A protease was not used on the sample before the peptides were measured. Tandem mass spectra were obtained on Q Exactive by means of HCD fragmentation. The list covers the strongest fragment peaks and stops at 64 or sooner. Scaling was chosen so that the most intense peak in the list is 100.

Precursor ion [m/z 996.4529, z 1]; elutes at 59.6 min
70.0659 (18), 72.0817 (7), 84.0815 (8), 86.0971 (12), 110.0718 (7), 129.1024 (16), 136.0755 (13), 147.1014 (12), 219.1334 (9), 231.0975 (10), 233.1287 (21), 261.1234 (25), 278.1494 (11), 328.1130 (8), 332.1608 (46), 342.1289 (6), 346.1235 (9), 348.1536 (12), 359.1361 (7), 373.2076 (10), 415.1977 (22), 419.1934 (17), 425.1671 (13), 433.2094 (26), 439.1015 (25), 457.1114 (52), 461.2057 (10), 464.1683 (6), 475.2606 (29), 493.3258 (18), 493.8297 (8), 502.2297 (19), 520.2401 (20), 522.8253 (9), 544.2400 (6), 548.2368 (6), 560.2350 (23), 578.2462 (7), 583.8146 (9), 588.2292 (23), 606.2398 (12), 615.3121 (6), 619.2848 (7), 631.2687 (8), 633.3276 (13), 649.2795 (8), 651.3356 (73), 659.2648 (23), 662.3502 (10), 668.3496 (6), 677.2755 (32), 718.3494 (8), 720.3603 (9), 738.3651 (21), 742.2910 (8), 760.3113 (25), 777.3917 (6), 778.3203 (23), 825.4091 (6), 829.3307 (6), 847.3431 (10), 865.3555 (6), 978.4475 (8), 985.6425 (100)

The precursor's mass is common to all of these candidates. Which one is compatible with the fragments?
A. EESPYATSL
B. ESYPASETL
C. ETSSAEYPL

EESPYATSL, option A.

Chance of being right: 0.99
Annotated peaks: y2 at 219.1334, y6 at 651.3356, y7 at 738.3651, b3 at 346.1235, b5 at 606.2398, b6 at 677.2755, b7 at 778.3203, b8 at 865.3555, y4-H2O at 373.2076, y6-H2O at 633.3276, y7-H2O at 720.3603, b4-H2O at 425.1671, b5-H2O at 588.2292, b6-H2O at 659.2648, b7-H2O at 760.3113, b8-H2O at 847.3431, a2 at 231.0975, a5 at 578.2462, a6 at 649.2795, parent-H2O at 978.4475, internal PYA at 332.1608, internal SPY at 348.1536, internal SPYA at 419.1934, internal PYAT at 433.2094, internal PYATS at 520.2401, immonium P at 70.0659, immonium L/I at 86.0971, immonium Y at 136.0755